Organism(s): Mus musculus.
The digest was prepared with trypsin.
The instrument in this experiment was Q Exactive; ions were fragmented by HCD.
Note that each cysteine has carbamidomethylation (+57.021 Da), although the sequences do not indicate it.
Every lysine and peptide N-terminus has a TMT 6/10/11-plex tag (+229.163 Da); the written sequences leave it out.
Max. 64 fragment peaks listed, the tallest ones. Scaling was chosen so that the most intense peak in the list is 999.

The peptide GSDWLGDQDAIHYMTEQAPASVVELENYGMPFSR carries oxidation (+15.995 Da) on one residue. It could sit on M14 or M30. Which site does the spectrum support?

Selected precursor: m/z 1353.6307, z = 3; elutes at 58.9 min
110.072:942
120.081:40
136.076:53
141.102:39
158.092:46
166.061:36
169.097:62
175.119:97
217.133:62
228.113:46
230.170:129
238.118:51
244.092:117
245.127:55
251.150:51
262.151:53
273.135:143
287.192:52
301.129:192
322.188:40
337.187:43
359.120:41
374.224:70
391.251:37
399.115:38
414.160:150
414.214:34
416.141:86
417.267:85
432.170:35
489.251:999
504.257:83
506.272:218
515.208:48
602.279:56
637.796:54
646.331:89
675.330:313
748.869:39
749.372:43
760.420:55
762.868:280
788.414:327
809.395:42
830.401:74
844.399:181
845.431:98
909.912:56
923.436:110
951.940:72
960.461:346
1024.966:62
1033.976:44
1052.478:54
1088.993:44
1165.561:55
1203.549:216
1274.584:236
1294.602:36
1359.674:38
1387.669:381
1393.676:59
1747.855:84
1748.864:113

The ions b14^2 at 909.912, b16^2 at 1024.966 and b17^2 at 1088.993 fit M30 and not M14. Answer: M30 (GSDWLGDQDAIHYMTEQAPASVVELENYGM[Oxidation]PFSR).

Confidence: high, 99%
Annotation:
175.119	y1 +R
262.151	y2 +S
506.272	y4 +PF
287.192	b1 +G
374.224	b2 +S
489.251	b3 +D
675.330	b4 +W
788.414	b5 +L
845.431	b6 +G
960.461	b7 +D
1203.549	b9 +QD
1274.584	b10 +A
1387.669	b11 +I
762.868	b12^2 +H
844.399	b13^2 +Y
909.912	b14^2 +M
1024.966	b16^2 +TE
1088.993	b17^2 +Q
158.092	y1-17
245.127	y2-17
646.331	y6-64
809.395	y7-64
923.436	y8-64
1052.478	y9-64
1165.561	y10-64
1294.602	y11-64
1393.676	y12-64
1747.855	y16-64
760.420	a5
1359.674	a11
141.102	int. AP-28
169.097	int. AP
244.092	int. DQ
251.150	int. IH
273.135	int. HY-28
301.129	int. HY
322.188	int. AIH
359.120	int. DQD
414.214	int. IHY
416.141	int. GDQD
432.170	int. HYM
110.072	immonium H
120.081	immonium F
136.076	immonium Y
230.170	tag ion
1748.864	y16-64 13C